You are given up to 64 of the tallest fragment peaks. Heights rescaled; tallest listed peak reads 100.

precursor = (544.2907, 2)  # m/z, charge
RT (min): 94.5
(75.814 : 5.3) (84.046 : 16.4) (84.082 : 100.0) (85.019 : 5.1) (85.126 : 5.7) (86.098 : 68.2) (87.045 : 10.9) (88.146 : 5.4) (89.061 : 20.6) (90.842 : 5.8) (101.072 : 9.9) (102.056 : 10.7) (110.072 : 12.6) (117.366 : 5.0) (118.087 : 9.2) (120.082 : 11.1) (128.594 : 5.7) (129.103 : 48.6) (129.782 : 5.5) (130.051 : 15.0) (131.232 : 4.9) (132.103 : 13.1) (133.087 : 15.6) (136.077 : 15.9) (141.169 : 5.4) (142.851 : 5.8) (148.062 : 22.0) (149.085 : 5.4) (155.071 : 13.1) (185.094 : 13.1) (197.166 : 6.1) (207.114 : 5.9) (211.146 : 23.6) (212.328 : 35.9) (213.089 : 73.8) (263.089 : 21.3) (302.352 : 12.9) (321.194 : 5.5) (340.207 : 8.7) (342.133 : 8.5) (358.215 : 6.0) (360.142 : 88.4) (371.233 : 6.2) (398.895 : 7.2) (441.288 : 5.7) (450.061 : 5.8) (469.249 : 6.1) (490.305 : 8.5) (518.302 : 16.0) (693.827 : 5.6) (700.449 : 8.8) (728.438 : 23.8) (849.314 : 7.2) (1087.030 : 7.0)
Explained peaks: y1+ (148.062), y2+ (263.089), y3+ (360.142), b3+ (371.233), b4+ (518.302), b6+ (728.438), y1-H2O+ (130.051), y3-H2O+ (342.133), a4+ (490.305), a6+ (700.449), internal FPL (358.215), imm(E-H2O) (84.046), imm(K-NH3) (84.082), imm(L/I) (86.098), imm(E) (102.056), imm(F) (120.082)
Top candidate: KIEFPLPDE, 0.99
Molecular formula: C51H78N10O16
Share of listed intensity explained: 48%
Bonds covered: 5 of 8
Taxon: Homo sapiens

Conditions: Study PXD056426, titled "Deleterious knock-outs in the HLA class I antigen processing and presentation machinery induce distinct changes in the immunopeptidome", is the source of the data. This sample is of Homo sapiens origin. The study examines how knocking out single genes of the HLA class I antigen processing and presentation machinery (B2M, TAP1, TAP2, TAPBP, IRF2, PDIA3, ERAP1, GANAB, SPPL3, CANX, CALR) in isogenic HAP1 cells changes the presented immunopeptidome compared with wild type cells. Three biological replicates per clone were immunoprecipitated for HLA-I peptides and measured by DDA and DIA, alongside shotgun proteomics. Experimental condition: strain: HAP1; material: cultured cells; extract: HLA class I immunopeptides (W6/32 immunoprecipitation). Enzyme: none (no digestion step). Spectra were recorded on Q Exactive HF using HCD fragmentation.